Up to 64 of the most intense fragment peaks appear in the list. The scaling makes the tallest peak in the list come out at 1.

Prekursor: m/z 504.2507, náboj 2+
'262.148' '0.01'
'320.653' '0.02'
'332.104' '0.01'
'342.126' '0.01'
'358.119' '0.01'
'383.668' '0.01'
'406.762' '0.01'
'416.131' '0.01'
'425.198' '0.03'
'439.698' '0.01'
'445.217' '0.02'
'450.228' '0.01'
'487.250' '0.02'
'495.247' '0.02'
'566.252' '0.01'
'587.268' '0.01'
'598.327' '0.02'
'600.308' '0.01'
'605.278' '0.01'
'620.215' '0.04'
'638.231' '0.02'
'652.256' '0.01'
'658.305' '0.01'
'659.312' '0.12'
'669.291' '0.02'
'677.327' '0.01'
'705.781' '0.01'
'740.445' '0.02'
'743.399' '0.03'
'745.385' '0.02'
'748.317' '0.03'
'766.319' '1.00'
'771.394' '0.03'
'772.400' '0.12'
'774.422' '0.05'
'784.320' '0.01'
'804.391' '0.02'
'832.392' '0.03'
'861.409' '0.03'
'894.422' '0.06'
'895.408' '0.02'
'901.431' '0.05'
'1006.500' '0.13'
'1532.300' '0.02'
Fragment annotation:
y6	766.32
y7	894.42
y6-H2O	748.32
b7	861.41
y3	425.20
p-H2O(2+)	495.25
y5-NH3	652.26
y6(2+)	383.67
Possible sequences:
- IKPEDYDK, probability 90%
Elemental formula: C45H70N10O16
Explained intensity: 55%
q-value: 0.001
Neutral mass: 1006.487 Da
Termini: one end was not made by the enzyme
Order taken from the database: P3-D5, Y6-D7

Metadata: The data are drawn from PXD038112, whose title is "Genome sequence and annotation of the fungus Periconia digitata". The sample material stems from Periconia digitata. Recorded for this sample: strain: Y3 (CNCM I-4278); material: mycelium. Proteins were subjected to digestion with trypsin. What were the spectra measured on? timsTOF Pro.